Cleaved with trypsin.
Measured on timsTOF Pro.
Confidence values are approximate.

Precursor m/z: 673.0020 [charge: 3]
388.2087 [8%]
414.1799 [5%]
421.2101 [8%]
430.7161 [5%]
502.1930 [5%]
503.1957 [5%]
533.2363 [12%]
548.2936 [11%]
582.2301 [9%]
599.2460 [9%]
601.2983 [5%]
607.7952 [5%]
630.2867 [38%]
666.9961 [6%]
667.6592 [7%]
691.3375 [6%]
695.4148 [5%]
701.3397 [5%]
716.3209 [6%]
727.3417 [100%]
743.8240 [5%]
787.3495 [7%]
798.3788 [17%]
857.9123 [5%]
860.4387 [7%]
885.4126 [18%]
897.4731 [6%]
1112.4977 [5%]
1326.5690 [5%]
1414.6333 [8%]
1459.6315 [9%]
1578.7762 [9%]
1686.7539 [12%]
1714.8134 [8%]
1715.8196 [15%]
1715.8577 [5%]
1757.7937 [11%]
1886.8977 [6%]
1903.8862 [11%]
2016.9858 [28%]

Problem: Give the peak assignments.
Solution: 695.4148: y6, 897.4731: y8 +SD, 607.7952: y11 2+ +GME, 1578.7762: y14 +HNL, 1715.8196: y15 +H, 1903.8862: y17 +ST, 860.4387: b8, 430.7161: b8 2+, 1459.6315: b13, 1686.7539: b15 +LN, 1757.7937: b16 +A, 1886.8977: y17-NH3, 421.2101: b4-H2O, 666.9961: parent-H2O 3+, 2016.9858: parent

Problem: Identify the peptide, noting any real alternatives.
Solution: LSTHHNLGMESDHLNALK (prob. 0.99)
Probable second peptide in the scan: DGTWSAPPPEC[Carbamidomethyl]K, charge 2, m/z 672.80; its peaks: 533.2363: y4, 630.2867: y5, 727.3417: y6, 798.3788: y7, 885.4126: y8